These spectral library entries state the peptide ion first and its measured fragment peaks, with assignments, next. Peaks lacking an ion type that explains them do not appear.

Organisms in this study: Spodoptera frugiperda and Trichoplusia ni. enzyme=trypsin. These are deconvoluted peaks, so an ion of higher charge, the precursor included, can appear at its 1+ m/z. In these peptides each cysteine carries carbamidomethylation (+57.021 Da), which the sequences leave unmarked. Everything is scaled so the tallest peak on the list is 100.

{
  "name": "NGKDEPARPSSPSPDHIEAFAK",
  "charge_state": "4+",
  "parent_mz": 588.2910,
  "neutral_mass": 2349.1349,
  "peak_list": [[2350.1494, 100, "prec"], [1806.9167, 35, "y17"], [1914.9036, 22, "b18"], [129.1027, 21, "y1-H2O"], [684.3344, 19, "y19^3"], [1027.5292, 16, "y9"], [565.3002, 15, "y5"], [768.3593, 11, "b15^2"], [678.3877, 11, "y6"], [661.3558, 9, "y6-NH3"], [147.1132, 9, "y1"], [1672.7679, 9, "b16"], [130.0864, 7, "y1-NH3"], [218.1501, 6, "y2"], [408.2267, 6, "y7^2"], [662.6522, 6, "b19^3"], [283.1396, 6, "b3-NH3"], [186.1236, 5, "int. GK"], [570.2773, 5, "b11^2"], [544.2381, 5, "b5"], [1518.6847, 4, "b15-NH3"], [2033.9827, 4, "y19-NH3"]]
}
Reliability: very high, 99%

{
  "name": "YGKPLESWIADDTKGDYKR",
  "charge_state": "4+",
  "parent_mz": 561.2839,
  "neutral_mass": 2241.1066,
  "peak_list": [[1168.5597, 100, "y10"], [1281.6449, 57, "y11"], [638.3258, 23, "y5"], [867.4705, 20, "y7"], [159.0920, 20, "W immonium"], [549.2650, 19, "y9^2"], [136.0758, 17, "Y immonium"], [961.4880, 13, "b8"], [775.3961, 13, "b7"], [1467.7209, 11, "y12"], [1554.7476, 8, "y13"], [1893.9434, 6, "y16"], [631.9803, 5, "y16^3"], [491.7525, 4, "y8^2"], [175.1189, 4, "y1"], [757.3904, 4, "b7-H2O"], [466.2780, 4, "y3"], [766.4178, 3, "y6"], [842.4047, 3, "y14^2"], [982.4855, 3, "y8"], [340.1873, 3, "int. PLE"], [489.9173, 3, "y12^3"], [274.1198, 3, "int. SW"], [688.3691, 3, "b6"], [758.3682, 3, "b7-NH3"], [186.1234, 2, "int. GK"]]
}
Reliability: very high, 99%